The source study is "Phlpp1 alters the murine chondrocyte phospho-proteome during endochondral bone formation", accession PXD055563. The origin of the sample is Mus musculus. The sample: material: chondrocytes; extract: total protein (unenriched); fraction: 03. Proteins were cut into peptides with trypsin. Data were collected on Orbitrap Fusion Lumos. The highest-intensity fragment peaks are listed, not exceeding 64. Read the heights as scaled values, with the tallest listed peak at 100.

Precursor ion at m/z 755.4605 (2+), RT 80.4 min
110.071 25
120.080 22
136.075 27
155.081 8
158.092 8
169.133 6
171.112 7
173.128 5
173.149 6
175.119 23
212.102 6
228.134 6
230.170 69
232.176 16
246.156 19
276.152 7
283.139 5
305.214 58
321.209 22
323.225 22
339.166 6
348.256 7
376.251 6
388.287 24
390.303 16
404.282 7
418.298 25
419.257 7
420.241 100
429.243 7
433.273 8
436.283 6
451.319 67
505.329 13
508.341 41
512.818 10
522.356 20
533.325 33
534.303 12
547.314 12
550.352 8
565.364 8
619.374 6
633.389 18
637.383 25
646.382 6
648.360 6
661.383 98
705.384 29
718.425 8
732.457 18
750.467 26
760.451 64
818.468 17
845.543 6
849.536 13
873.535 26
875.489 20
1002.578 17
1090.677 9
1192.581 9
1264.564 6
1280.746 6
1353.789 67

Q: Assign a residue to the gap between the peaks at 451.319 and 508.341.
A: The gap equals 57.022 and corresponds to glycine (G), which has a residue mass of 57.021.

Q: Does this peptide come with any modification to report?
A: Modified: yes (a TMTpro tag on the N-terminus and a TMTpro tag on K8).

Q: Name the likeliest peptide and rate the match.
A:
* (tmtpro)-DIQVLEGK(tmtpro), probability 0.99

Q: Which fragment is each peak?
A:
- int. QV, 228.134
- tag ion, 305.214
- b1, 420.241
- y1, 451.319
- a2, 505.329
- y2, 508.341
- b2, 533.325
- y3-18, 619.374
- a3, 633.389
- y3, 637.383
- b3, 661.383
- y4-18, 732.457
- y4, 750.467
- b4, 760.451
- a5, 845.543
- y5, 849.536
- b5, 873.535
- b6, 1002.578
- y7, 1090.677

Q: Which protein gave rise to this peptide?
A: NudC domain-containing protein 1 (Nudcd1, Q6PIP5), residues 316 to 323.

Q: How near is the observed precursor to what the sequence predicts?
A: Theoretical m/z 755.4602; mass error +0.3 ppm.

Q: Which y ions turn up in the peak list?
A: y1, y2, y3, y4, y5 and y7.